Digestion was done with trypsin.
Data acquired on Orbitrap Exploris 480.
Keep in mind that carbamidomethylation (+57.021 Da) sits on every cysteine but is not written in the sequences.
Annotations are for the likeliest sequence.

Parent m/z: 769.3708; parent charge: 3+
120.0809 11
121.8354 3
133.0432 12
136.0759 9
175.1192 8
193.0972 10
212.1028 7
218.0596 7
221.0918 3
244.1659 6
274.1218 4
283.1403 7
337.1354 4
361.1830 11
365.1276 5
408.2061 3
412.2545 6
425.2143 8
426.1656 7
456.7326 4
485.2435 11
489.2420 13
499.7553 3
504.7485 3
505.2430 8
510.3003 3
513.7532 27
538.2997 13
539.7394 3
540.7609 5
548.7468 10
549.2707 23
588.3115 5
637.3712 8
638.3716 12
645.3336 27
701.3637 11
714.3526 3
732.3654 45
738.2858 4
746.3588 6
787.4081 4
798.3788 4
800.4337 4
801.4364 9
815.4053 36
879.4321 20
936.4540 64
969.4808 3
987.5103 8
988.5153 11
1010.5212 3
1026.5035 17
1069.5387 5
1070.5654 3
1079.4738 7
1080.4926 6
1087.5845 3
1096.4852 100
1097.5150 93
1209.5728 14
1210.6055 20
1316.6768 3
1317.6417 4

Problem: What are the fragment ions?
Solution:
- y(1) +R, 175.12
- y(3) +GE, 361.18
- y(4) +Q, 489.24
- y(5) +V, 588.31
- y(6) +G, 645.33
- y(7) +S, 732.37
- y(8) +F, 879.43
- y(9) +G, 936.45
- y(10) +C, 1096.49
- y(10)(2+), 548.75
- y(11) +I, 1209.57
- y(15)(2+), 746.36
- b(4), 425.21
- b(5) +I, 538.30
- b(6) +Y, 701.36
- b(7) +N, 815.41
- b(7)(2+), 408.21
- b(8)(2+) +P, 456.73
- b(9) +G, 969.48
- b(9)(2+), 485.24
- b(10) +G, 1026.50
- b(10)(2+), 513.75
- b(11)(2+) +A, 549.27
- y(10)-H2O(2+), 539.74
- b(7)-NH3, 798.38
- b(10)-H2O(2+), 504.75
- b(10)-NH3(2+), 505.24
- b(11)-NH3(2+), 540.76
- a(5), 510.30
- a(7), 787.41
- internal NP, 212.10
- internal CG, 218.06
- internal IC, 274.12
- internal PGGA, 283.14
- internal CGF, 365.13
- F immonium, 120.08
- C(cam) immonium, 133.04
- Y immonium, 136.08

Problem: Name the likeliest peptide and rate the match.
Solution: TVSHIYNPGGAICGFSGVQGER - firm

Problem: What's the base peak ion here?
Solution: For m/z 1096.4852, the assignment is y(10): the last 10 residues (CGFSGVQGER), charge 1+.